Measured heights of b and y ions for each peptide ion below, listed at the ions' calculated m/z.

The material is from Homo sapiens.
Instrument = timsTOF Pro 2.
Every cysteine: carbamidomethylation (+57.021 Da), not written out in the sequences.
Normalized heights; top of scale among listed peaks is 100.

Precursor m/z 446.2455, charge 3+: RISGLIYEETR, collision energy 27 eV
276.167 <34.8> <y2>, 405.209 <72.9> <y3>, 414.246 <45.2> <b4>, 527.330 <100.0> <b5>, 534.252 <83.0> <y4>
534.272 <17.8> <y9^2+>, 640.414 <48.5> <b6>, 697.315 <71.1> <y5>, 803.477 <17.8> <b7>, 810.399 <23.0> <y6>
923.483 <8.5> <y7>

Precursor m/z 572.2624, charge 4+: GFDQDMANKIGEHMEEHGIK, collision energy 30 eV
317.218 <46.8> <y3>, 320.124 <16.9> <b3>, 454.277 <20.2> <y4>, 490.735 <57.3> <y8^2+>, 555.256 <37.9> <y9^2+>
563.210 <19.4> <b5>, 583.320 <17.7> <y5>, 583.767 <84.7> <y10^2+>, 640.309 <37.9> <y11^2+>, 704.356 <43.6> <y12^2+>
712.362 <49.2> <y6>, 761.378 <62.1> <y13^2+>, 796.896 <35.5> <y14^2+>, 843.403 <8.9> <y7>, 862.416 <58.1> <y15^2+>
916.883 <8.9> <b16^2+>, 919.930 <62.1> <y16^2+>, 980.462 <21.8> <y8>, 1070.465 <23.4> <b19^2+>, 1109.504 <20.2> <y9>
1166.526 <100.0> <y10>, 1177.531 <21.0> <b11>, 1279.610 <8.1> <y11>

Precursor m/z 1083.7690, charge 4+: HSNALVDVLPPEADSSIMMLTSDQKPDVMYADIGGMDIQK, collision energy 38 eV
418.717 <65.9> <b8^2+>, 475.259 <69.4> <b9^2+>, 503.282 <56.5> <y4>, 622.331 <88.2> <b6>, 691.344 <24.7> <y6>
737.358 <29.4> <b7>, 748.366 <11.8> <y7>, 826.887 <56.5> <y15^2+>, 836.426 <43.5> <b8>, 861.450 <100.0> <y8>
949.510 <56.5> <b9>, 976.477 <20.0> <y9>, 1047.514 <11.8> <y10>, 1055.993 <65.9> <y19^2+>, 1106.517 <34.1> <y20^2+>
1228.579 <36.5> <y22^2+>, 1294.099 <29.4> <y23^2+>, 1643.753 <60.0> <y30^2+>

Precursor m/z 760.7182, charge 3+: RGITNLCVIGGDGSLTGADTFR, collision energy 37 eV
327.214 <40.6> <b3>, 328.198 <27.5> <b6^2+>, 408.213 <39.8> <b7^2+>, 423.235 <21.7> <y3>, 428.262 <42.7> <b4>
440.730 <15.2> <y8^2+>, 457.747 <36.2> <b8^2+>, 514.289 <59.4> <b9^2+>, 538.262 <30.4> <y4>, 542.305 <100.0> <b5>
542.800 <29.7> <b10^2+>, 609.299 <44.9> <y5>, 627.292 <34.1> <y13^2+>, 655.389 <67.4> <b6>, 657.335 <7.2> <b13^2+>
666.321 <98.5> <y6>, 700.851 <16.7> <b14^2+>, 767.368 <77.5> <y7>, 815.419 <46.4> <b7>, 880.452 <63.0> <y8>
914.488 <53.6> <b8>, 967.484 <42.0> <y9>, 1024.506 <8.7> <y10>, 1027.572 <8.0> <b9>, 1084.593 <8.7> <b10>
1139.533 <28.3> <y11>, 1196.554 <14.5> <y12>, 1253.576 <18.1> <y13>, 1256.642 <17.4> <b12>, 1313.663 <15.9> <b13>
1366.660 <35.5> <y14>, 1400.695 <8.0> <b14>

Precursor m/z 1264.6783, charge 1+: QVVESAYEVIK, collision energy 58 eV
456.245 <16.7> <b4>, 488.308 <100.0> <y4>, 543.277 <83.3> <b5>, 614.314 <90.9> <b6>, 651.371 <71.2> <y5>
722.408 <31.8> <y6>, 777.378 <89.4> <b7>, 809.440 <77.3> <y7>, 906.420 <39.4> <b8>, 1005.489 <15.1> <b9>
1037.551 <34.8> <y9>, 1118.573 <45.5> <b10>

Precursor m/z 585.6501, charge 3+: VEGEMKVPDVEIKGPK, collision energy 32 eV
271.687 <51.9> <y5^2+>, 301.187 <54.2> <y3>, 385.742 <70.2> <y7^2+>, 415.182 <19.8> <b4>, 429.282 <16.8> <y4>
491.782 <43.5> <y9^2+>, 541.316 <18.3> <y10^2+>, 542.366 <16.0> <y5>, 671.409 <58.0> <y6>, 674.318 <76.3> <b6>
756.392 <51.1> <b14^2+>, 763.916 <34.4> <y14^2+>, 770.477 <60.3> <y7>, 885.504 <7.6> <y8>, 982.557 <100.0> <y9>
985.466 <16.0> <b9>, 1081.625 <56.5> <y10>

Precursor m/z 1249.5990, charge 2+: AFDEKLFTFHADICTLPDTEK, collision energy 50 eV
463.182 <43.4> <b4>, 589.283 <100.0> <y5>, 702.367 <18.9> <y6>, 704.361 <20.8> <b6>, 1076.529 <45.3> <y9>
1422.669 <83.0> <b12>